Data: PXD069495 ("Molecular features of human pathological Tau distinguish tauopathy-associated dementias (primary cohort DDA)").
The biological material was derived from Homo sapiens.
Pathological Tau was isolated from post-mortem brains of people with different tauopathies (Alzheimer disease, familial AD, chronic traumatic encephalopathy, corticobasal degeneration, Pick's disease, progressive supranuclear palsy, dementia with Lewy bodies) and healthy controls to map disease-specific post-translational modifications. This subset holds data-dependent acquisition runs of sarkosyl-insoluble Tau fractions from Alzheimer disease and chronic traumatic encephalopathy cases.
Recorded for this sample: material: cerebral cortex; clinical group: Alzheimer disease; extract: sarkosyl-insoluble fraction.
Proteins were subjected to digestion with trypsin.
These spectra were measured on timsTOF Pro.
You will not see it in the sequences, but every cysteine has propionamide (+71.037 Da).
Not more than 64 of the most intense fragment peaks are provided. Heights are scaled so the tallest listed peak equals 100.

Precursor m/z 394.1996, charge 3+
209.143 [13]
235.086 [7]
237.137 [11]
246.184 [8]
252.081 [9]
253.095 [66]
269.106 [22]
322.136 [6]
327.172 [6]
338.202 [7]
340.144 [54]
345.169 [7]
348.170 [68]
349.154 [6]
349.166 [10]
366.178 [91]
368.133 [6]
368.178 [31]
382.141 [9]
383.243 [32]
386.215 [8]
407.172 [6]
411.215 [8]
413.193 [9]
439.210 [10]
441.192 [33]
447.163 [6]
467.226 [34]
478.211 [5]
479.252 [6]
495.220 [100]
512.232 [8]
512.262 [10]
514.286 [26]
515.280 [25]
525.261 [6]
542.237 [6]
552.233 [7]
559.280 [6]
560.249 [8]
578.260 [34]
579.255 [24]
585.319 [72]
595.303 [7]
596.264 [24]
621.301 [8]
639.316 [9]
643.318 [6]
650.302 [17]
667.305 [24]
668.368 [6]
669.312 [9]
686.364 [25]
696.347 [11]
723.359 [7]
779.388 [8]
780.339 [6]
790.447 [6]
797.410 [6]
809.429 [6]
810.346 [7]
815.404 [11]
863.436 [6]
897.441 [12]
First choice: HDLETAMHVK (prob. 0.99)
Modifications: none
Elemental formula: C50H81N15O16S
Precursor mass error: +5.4 ppm
Intensity explained: 70%
Bonds covered: 7 of 9
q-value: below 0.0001
Protein match: CAP-Gly domain-containing linker protein 2 (CLIP2, Q9UDT6)
Residues: 671-680
Organism: Homo sapiens
Stretches of unproven order: H1-D2, V9-K10
Matched peaks: 235.09 b2-H2O; 237.14 HV internal; 246.18 y2; 253.10 b2; 269.11 MH internal; 340.14 AMH internal; 348.17 b3-H2O; 366.18 b3; 368.18 MHV internal; 383.24 y3; 439.21 AMHV internal; 441.19 TAMH internal; 467.23 a4; 495.22 b4; 514.29 y4; 578.26 b5-H2O; 585.32 y5; 596.26 b5; 667.31 b6; 668.37 y6-H2O; 686.36 y6; 780.34 b7-H2O; 797.41 y7-H2O; 815.40 y7